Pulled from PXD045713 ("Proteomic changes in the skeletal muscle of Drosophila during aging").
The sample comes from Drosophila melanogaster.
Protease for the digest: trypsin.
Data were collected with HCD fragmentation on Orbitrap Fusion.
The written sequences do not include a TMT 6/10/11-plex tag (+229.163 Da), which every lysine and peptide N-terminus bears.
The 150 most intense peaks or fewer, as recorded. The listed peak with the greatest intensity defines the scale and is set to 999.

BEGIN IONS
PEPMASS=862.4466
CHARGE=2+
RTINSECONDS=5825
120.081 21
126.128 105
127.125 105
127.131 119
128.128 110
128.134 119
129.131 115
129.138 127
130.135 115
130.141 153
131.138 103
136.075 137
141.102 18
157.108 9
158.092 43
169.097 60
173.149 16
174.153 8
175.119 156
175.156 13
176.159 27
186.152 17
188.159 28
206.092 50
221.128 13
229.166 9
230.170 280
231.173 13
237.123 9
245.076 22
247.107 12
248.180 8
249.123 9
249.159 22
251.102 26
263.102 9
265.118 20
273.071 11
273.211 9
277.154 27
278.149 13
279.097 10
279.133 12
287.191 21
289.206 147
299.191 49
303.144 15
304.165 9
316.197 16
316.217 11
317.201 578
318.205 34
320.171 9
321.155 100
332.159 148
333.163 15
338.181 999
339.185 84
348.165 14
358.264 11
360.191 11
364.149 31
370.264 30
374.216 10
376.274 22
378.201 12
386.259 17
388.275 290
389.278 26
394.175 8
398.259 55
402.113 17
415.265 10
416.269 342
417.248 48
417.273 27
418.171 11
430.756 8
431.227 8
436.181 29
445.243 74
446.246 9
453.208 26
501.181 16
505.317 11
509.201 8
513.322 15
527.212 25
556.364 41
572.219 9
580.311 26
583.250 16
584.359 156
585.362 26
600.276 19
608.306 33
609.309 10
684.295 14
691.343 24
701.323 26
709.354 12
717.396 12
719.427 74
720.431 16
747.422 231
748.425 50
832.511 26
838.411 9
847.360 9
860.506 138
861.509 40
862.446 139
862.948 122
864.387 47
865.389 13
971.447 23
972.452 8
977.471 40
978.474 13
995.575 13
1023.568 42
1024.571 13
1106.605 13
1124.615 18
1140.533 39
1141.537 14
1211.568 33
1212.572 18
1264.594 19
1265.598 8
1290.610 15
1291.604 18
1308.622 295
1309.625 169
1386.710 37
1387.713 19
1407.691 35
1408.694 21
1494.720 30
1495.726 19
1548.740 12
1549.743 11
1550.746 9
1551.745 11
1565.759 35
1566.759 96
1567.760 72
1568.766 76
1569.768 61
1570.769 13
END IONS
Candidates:
#1 SVPAYLYTFDYR (99%)
Mods: only the fixed ones; Calculated monoisotopic mass: 1722.8820 Da; Mass error: -2.0 ppm; Share of listed intensity explained: 86%; Protein: Glutactin (Glt, P33438); Protein positions: 472-483; Protein's organism: Drosophila melanogaster
Fragment annotation:
120.081 → F immonium
126.128 → tag reporter
127.125 → tag reporter
127.131 → tag reporter
128.128 → tag reporter
128.134 → tag reporter
129.131 → tag reporter
129.138 → tag reporter
130.135 → tag reporter
130.141 → tag reporter
131.138 → tag reporter
136.075 → Y immonium
141.102 → internal-PA-CO
157.108 → y1-H2O+
158.092 → y1-NH3+
169.097 → internal-PA
175.119 → y1+
221.128 → internal-TF-CO
230.170 → cleaved tag
231.173 → cleaved tag M+1
237.123 → internal-YT-CO
247.107 → internal-YT-H2O
249.123 → internal-TF
249.159 → internal-YL-CO
251.102 → internal-DY-CO
263.102 → internal-FD
265.118 → internal-YT
277.154 → internal-YL
279.097 → internal-DY
289.206 → a1+
317.201 → b1+
318.205 → b1+ M+1
320.171 → y2-H2O+
321.155 → y2-NH3+
332.159 → internal-PAY
333.163 → internal-PAY M+1
338.181 → y2+
339.185 → y2+ M+1
360.191 → internal-LYT-H2O
364.149 → internal-TFD
378.201 → internal-LYT
388.275 → a2+
389.278 → a2+ M+1
398.259 → b2-H2O+
416.269 → b2+
417.273 → b2+ M+1
431.227 → internal-VPAY
436.181 → y3-NH3+
445.243 → internal-PAYL
446.246 → internal-PAYL M+1
453.208 → y3+
513.322 → b3+
527.212 → internal-YTFD
556.364 → a4+
583.250 → y4-NH3+
584.359 → b4+
585.362 → b4+ M+1
600.276 → y4+
608.306 → internal-PAYLY
609.309 → internal-PAYLY M+1
684.295 → y5-NH3+
701.323 → y5+
709.354 → internal-PAYLYT
719.427 → a5+
720.431 → a5+ M+1
747.422 → b5+
748.425 → b5+ M+1
832.511 → a6+
847.360 → y6-NH3+
860.506 → b6+
861.509 → b6+ M+1
862.446 → precursor++
862.948 → precursor++ M+1
864.387 → y6+
865.389 → y6+ M+1
977.471 → y7+
978.474 → y7+ M+1
995.575 → a7+
1023.568 → b7+
1024.571 → b7+ M+1
1106.605 → b8-H2O+
1124.615 → b8+
1140.533 → y8+
1141.537 → y8+ M+1
1211.568 → y9+
1212.572 → y9+ M+1
1290.610 → y10-H2O+
1291.604 → y10-NH3+
1308.622 → y10+
1309.625 → y10+ M+1
1386.710 → b10+
1387.713 → b10+ M+1
1407.691 → y11+
1408.694 → y11+ M+1